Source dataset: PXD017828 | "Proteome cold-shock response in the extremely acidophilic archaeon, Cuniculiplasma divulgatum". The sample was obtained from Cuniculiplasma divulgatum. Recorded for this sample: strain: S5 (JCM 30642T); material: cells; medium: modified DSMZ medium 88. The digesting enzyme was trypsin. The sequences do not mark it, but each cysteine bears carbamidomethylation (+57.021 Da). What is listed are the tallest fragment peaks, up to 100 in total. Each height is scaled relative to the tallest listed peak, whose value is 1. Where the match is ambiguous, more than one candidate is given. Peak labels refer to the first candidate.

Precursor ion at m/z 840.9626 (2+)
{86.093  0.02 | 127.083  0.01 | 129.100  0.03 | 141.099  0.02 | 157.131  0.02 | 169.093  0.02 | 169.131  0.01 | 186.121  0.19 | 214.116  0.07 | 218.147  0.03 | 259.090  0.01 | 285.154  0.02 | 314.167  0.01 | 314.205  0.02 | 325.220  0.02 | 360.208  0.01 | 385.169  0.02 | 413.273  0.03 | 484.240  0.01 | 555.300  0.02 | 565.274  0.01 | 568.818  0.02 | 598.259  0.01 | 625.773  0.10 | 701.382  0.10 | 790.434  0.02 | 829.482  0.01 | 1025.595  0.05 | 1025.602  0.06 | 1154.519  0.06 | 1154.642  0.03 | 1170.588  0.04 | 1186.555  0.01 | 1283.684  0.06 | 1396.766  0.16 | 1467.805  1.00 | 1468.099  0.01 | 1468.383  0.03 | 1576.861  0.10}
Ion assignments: 218.147 [y2], 701.382 [y7], 829.482 [y8], 1025.602 [y10], 1154.642 [y11], 1283.684 [y12], 1396.766 [y13], 1467.805 [y14], 214.116 [b2], 285.154 [b3], 568.818 [y11-H2O^2], 186.121 [a2], 259.090 [internal-EE], 385.169 [internal-PESA], 484.240 [internal-PESAV]
Interpretation: NVALEEPVKPESAVAK
Certainty: very high
Mods: none
Mass error: +0.7 ppm
Cleavages seen: 8 of 15
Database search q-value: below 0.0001
Source protein: HSP20 family molecular chaperone (CPM_1386, A0A1N5VHN8)
Protein's organism: Cuniculiplasma divulgatum
Measured neutral mass: 1679.911 Da
Order not shown by the fragments: N1-V2, P7-V8, P10-V14, A15-K16